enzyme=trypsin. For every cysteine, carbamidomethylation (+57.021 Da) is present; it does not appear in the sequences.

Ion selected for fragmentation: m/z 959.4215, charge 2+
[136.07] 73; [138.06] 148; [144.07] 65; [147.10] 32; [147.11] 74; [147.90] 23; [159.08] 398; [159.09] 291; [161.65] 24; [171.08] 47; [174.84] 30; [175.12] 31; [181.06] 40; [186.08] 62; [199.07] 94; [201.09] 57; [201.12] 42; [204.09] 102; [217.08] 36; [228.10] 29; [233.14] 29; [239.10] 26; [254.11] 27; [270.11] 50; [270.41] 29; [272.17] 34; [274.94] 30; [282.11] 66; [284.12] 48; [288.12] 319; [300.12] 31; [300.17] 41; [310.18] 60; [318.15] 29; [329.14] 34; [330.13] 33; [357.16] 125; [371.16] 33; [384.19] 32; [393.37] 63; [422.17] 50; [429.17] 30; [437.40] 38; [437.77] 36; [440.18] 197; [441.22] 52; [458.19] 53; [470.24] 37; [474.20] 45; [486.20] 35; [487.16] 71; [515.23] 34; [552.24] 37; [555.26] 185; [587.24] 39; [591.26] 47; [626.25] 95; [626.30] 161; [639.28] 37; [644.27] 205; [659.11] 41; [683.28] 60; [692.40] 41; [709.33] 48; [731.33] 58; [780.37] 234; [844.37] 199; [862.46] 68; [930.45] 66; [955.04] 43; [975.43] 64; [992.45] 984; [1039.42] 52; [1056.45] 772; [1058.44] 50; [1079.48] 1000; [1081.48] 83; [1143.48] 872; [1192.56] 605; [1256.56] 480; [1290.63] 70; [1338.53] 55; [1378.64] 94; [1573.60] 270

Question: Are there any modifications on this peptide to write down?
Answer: Yes, the peptide bears oxidation on M12.

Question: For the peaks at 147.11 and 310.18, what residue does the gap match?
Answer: With a residue mass of 163.06, tyrosine (Y) matches the gap of 163.07.

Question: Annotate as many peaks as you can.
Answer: y1 +K (147.11), y2 +Y (310.18), y3 +M (441.22), y4 +N (555.26), y5 +A (626.30), y7 +AM[Oxidation] (844.37), y9 +PD (1056.45), y10 +S (1143.48), y11 +L (1256.56), b2 +SA (159.08), b3 +E (288.12), y6-CH4SO (709.33), y7-CH4SO (780.37), y9-CH4SO (992.45), y9-NH3 (1039.42), y10-CH4SO (1079.48), y11-CH4SO (1192.56), y12-CH4SO (1378.64), b3-H2O (270.11), b5-H2O (458.19), b6-H2O (644.27), ES-H2O internal (199.07), AE internal (201.09), LS internal (201.12), ES internal (217.08), WL-CO internal (272.17), SPD-H2O internal (282.11), PDA internal (284.12), SPD internal (300.12), WL internal (300.17), SPDA internal (371.16), imm Y (136.07), imm W (159.09)

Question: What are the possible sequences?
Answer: SAESTWLSPDAM[Oxidation]ANMYK (98%)

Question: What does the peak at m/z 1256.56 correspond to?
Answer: The peak at m/z 1256.56 belongs to y11, i.e. the last 11 residues (LSPDAMANMYK), charge 1+.

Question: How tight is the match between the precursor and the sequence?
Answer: The theoretical m/z is 959.4215, which gives an error of 0.0 ppm.

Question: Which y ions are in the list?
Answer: y1, y2, y3, y4, y5, y7, y9, y10 and y11.